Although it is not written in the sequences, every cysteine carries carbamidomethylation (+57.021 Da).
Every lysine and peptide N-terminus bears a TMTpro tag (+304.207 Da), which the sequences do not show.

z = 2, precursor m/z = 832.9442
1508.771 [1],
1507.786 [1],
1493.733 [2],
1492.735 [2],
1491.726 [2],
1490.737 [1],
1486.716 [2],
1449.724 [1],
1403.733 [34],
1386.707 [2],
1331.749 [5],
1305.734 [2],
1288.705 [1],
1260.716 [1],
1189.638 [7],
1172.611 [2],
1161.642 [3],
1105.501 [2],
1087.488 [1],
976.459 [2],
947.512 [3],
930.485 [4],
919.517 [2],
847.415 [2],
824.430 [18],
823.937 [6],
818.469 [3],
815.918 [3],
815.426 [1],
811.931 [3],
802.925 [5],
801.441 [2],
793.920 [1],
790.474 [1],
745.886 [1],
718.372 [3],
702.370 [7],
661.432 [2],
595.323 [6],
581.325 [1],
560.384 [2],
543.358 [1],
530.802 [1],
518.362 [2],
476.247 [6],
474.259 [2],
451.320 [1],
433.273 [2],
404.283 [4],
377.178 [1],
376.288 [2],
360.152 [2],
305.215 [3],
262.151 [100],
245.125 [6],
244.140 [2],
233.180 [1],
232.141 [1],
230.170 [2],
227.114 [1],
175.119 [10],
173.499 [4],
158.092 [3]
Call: VREEEIEVDSR
ID confidence: near certain, 99%
PTMs: only the fixed ones; Elemental formula: C63[13C]7H118N18[15N]2O26; Precursor error: +2.2 ppm; Matched intensity: 84%; Bonds covered: 10 of 10; Protein: Nucleolar and coiled-body phosphoprotein 1 (Nolc1, P41777); Protein positions: 633-643; Organism: Rattus norvegicus; Neutral mass: 1663.874 Da; Order not shown by the fragments: none
Annotation: 158.092 = y1-NH3, 175.119 = y1, 244.140 = y2-H2O, 245.125 = y2-NH3, 262.151 = y2, 305.215 = tag ion, 360.152 = y3-NH3, 376.288 = a1, 377.178 = y3, 404.283 = b1, 474.259 = b5^2, 476.247 = y4, 530.802 = b6^2, 543.358 = b2-NH3, 560.384 = b2, 595.323 = b7^2, 661.432 = a3, 702.370 = b9^2, 718.372 = y6, 745.886 = b10^2, 790.474 = a4, 801.441 = b4-NH3, 818.469 = b4, 823.937 = p-H2O^2, 824.430 = p-NH3^2, 847.415 = y7, 919.517 = a5, 930.485 = b5-NH3, 947.512 = b5, 976.459 = y8, 1087.488 = y9-H2O, 1105.501 = y9, 1161.642 = a7, 1172.611 = b7-NH3, 1189.638 = b7, 1260.716 = a8, 1288.705 = b8, 1386.707 = b9-NH3, 1403.733 = b9

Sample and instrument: The sample is from Rattus norvegicus. Recorded for this sample: material: whole brain. Proteins were cut into peptides with trypsin. Run on Orbitrap Fusion, fragmented with HCD.